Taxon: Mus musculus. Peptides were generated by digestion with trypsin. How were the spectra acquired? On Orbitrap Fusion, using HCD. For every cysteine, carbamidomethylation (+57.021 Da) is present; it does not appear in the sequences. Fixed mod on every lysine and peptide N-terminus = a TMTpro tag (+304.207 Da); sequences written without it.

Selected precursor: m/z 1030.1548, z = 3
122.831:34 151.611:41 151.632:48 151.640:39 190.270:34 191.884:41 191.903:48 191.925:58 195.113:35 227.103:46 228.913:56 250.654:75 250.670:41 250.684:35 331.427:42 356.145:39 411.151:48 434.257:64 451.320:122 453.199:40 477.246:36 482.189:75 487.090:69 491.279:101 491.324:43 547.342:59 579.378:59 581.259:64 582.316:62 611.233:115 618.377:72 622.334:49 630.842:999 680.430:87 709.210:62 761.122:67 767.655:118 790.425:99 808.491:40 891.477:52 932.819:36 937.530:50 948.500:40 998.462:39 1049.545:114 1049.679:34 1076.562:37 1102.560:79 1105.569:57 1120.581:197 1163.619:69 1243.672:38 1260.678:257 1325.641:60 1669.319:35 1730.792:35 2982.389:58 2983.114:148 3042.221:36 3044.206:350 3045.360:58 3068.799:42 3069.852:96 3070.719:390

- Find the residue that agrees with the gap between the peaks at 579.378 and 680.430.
  Between the peaks lies a gap of 101.052, matching threonine (T), for which the residue mass is 101.048.

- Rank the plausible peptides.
  ELAGDTGTAPES[Phospho]DAEPPEEQTQK
Confidence in the match: confident, 99%

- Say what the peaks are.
  PP internal 195.113, PE internal 227.103, PEE internal 356.145, b1 434.257, y1 451.320, EPPE internal 453.199, b2 547.342, y2 579.378, PPEEQ internal 581.259, y7^2+ 582.316, b3 618.377, y8-17^2+ 622.334, y8^2+ 630.842, y3 680.430, PES[Phospho]DAE internal 709.210, b5 790.425, y4 808.491, b6 891.477, y5 937.530, b7 948.500, b8 1049.545, b9-18 1102.560, b9 1120.581, y7 1163.619, y8 1260.678, b15-98 1730.792

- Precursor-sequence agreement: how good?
  The calculated m/z equals 1030.1546; accordingly, the error equals +0.2 ppm.

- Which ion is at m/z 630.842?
  Peak m/z 630.842 -> y8^2+: the last 8 residues (PPEEQTQK), charge 2+.